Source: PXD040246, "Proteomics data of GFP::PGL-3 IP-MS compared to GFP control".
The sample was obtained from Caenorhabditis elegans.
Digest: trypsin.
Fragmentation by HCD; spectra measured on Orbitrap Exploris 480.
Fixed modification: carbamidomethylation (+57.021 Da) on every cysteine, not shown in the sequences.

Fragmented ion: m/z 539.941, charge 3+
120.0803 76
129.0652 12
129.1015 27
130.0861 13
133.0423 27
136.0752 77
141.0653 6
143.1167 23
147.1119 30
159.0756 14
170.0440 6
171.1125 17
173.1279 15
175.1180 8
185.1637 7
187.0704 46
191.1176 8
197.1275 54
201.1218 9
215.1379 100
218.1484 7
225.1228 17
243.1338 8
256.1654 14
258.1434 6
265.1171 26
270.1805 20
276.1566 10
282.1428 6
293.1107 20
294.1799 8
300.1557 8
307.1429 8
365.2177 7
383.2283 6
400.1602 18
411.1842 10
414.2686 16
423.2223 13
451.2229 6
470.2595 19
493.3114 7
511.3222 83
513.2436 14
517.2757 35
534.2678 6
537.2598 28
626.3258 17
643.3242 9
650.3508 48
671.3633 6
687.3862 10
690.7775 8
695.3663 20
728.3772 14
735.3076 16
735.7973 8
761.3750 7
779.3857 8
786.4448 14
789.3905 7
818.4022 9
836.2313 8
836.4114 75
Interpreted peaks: 511.3222 (y5+), 136.0752 (immonium Y), 120.0803 (immonium F), 147.1119 (y1+), 133.0423 (immonium C(cam)), 129.1015 (y1-H2O+), 400.1602 (b3+), 626.3258 (b5+), 414.2686 (y4+), 513.2436 (b4+), 728.3772 (y7+), 256.1654 (y5++), 130.0861 (y1-NH3+), 201.1218 (y2-NH3+), 294.1799 (PPV internal), 789.3905 (b6+), 218.1484 (y2+), 365.2177 (PPVA internal), 671.3633 (y6+), 534.2678 (parent-NH3+++)
Match: FDHILYTGCPPVAK [0.50]; or FDHIIYTGCPPVAK [0.50]
Mass alone cannot separate the I and L versions.